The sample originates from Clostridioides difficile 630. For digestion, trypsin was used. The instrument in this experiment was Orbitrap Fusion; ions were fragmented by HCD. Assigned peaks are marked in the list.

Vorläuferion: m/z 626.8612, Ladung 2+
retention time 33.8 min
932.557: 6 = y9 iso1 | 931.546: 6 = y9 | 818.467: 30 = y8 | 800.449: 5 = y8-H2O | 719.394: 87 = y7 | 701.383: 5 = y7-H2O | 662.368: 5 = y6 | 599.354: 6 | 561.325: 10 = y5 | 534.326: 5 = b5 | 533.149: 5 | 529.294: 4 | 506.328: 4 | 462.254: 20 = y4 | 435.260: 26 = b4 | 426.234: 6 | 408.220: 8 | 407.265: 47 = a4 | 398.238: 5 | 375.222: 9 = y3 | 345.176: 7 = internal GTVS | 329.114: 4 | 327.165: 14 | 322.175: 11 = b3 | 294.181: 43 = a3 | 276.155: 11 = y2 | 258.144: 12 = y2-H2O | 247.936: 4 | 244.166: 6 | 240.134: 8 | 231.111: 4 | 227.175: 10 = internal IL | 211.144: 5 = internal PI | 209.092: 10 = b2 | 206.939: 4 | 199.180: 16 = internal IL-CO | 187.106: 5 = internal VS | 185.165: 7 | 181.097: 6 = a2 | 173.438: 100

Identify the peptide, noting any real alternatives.
1. (-17.03)-QPILVGTVSVEK (99%)